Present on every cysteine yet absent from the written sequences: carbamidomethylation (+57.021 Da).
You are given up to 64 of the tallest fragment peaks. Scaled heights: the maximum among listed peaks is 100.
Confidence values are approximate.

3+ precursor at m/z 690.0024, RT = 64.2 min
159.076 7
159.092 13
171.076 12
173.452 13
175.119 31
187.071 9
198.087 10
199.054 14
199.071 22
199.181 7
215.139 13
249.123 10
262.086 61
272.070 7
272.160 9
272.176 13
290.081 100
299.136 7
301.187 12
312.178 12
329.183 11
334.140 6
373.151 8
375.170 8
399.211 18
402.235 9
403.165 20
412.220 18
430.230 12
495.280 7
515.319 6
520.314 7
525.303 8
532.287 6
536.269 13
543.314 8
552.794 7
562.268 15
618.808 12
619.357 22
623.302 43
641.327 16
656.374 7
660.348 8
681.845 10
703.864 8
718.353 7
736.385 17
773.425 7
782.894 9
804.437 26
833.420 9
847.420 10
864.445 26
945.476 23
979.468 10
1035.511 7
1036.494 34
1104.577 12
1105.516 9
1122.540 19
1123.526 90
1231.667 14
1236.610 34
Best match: CEITGTGLISGN[+0.9840]QISHSHR
Match probability: 0.98
Explained intensity: 62%
Backbone bonds with an ion: 15 of 18
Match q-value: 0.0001
Protein match: Large ribosomal subunit protein bL28 (rpmB, Q8RDR9)
Location: 4-22
Taxon: Fusobacterium nucleatum
Measured neutral mass: 2066.985 Da
Order taken from the database: C1-E2, G5-T6, G7-L8
Fragment matches:
290.08: b2
1123.53: y10
262.09: a2
623.30: y5
1236.61: y11
1036.49: y9
175.12: y1
864.45: y7
945.48: b9
403.17: b3
399.21: y3
736.39: y6
562.27: y10 2+
536.27: y4
215.14: int IT
618.81: y11 2+
312.18: y2
329.18: int QIS
979.47: y8
847.42: y7-NH3
833.42: y16 2+
782.89: y15 2+
1105.52: y10-H2O
272.16: int ITG
375.17: a3
703.86: y13 2+
159.08: int TG
272.07: b2-H2O

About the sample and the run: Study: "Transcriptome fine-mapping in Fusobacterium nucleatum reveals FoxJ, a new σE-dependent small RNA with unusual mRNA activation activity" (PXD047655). Sampled organism(s): Fusobacterium nucleatum subsp. nucleatum ATCC 23726. Experimental condition: strain: ATCC 23726; material: cells; genome: NZ_CP028109.1. Proteins were digested with trypsin. The instrument in this experiment was Orbitrap Fusion; ions were fragmented by HCD.